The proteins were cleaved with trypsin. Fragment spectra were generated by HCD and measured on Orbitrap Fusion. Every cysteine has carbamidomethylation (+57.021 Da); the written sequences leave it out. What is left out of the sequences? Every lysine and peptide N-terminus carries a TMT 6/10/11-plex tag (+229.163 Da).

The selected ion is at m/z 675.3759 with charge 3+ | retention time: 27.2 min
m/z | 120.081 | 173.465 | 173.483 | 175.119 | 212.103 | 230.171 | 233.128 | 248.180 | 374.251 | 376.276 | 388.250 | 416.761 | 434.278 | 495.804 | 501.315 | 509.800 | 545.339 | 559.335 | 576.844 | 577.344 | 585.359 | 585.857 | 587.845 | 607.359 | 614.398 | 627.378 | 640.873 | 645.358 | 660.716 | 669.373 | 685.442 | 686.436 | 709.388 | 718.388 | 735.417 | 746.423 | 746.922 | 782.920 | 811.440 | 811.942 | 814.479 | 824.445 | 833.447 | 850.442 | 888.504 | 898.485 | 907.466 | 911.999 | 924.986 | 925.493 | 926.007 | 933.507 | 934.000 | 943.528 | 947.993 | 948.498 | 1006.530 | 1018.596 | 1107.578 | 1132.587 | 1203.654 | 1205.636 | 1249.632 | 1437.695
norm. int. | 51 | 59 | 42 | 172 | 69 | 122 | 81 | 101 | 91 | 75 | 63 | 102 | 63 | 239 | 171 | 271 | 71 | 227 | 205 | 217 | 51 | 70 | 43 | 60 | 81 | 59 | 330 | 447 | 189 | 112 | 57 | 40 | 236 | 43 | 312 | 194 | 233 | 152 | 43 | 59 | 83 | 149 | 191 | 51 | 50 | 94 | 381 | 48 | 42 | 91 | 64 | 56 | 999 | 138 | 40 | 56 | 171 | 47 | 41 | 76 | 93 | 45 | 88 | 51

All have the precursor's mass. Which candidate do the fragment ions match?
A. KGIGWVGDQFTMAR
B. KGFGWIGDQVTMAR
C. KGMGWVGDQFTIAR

The answer is KGMGWVGDQFTIAR, option C. Totals of matched b and y ions: 3 for A, 3 for B and 18 for C.

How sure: 0.99
Fragment annotation: Imm-F = 120.081, y1 = 175.119, intact tag = 230.171, b3^2+ = 388.250, b4^2+ = 416.761, b5^2+ = 509.800, b6^2+ = 559.335, b7^2+ = 587.845, y5 = 607.359, b8^2+ = 645.358, precursor-H2O^3+ = 669.373, b9^2+ = 709.388, y6-NH3 = 718.388, y6 = 735.417, b10^2+ = 782.920, b11-H2O^2+ = 824.445, b11^2+ = 833.447, y7 = 850.442, y8 = 907.466, y9 = 1006.530, b5 = 1018.596, y11 = 1249.632, y13 = 1437.695